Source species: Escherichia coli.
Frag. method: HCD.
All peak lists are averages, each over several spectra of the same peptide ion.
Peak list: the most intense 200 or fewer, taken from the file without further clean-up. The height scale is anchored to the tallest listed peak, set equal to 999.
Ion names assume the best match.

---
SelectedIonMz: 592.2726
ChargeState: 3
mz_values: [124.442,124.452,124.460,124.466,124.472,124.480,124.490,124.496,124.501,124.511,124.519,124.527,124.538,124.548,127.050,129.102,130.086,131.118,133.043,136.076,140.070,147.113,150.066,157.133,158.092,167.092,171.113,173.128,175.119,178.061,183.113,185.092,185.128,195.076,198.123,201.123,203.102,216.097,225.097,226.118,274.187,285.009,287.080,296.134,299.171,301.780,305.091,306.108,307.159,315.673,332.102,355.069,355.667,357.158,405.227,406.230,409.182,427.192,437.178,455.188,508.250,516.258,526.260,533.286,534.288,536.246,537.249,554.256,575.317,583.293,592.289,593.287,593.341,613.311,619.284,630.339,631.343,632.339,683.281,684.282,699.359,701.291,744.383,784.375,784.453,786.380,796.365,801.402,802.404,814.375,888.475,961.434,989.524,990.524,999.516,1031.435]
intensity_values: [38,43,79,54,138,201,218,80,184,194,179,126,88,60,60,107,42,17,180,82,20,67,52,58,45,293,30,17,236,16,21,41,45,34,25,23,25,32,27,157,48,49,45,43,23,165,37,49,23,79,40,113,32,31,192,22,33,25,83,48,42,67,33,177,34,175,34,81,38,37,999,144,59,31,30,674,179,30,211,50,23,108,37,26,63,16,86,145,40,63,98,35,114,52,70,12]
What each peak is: 175.119 (y1+ +R); 274.187 (y2+ +V); 405.227 (y3+ +M); 533.286 (y4+ +Q); 630.339 (y5+ +P); 315.673 (y5++); 744.383 (y6+ +N); 801.402 (y7+ +G); 961.434 (y8+ +C(+57.02)); 455.188 (b4+); 554.256 (b5+ +V); 701.291 (b6+ +M(+15.99)); 814.375 (b7+ +L); 1031.435 (b9+ +C(+57.02)G); 158.092 (y1-NH3+); 516.258 (y4-NH3+); 613.311 (y5-NH3+); 307.159 (y5-NH3++); 784.375 (y7-NH3+); 437.178 (b4-H2O+); 536.246 (b5-H2O+); 683.281 (b6-H2O+); 796.365 (b7-H2O+); 203.102 (a2+); 427.192 (a4+); 526.260 (a5+); 786.380 (a7+); 332.102 (int C(+57.02)GN); 357.158 (int PQM); 133.043 (immonium C(cam)); 406.230 (y3+ isotope); 534.288 (y4+ isotope); 537.249 (b5-H2O+ isotope); 631.343 (y5+ isotope); 632.339 (y5+ 2nd isotope); 684.282 (b6-H2O+ isotope); 802.404 (y7+ isotope)
Best match: ETSHVM(+15.99)LC(+57.02)GNPQMVR
Confidence: 99%
Calculated monoisotopic mass: 1773.7960 Da; From protein: Flavodoxin/ferredoxin--NADP reductase (fpr, P28861); Residues: 205-219; Organism: Escherichia coli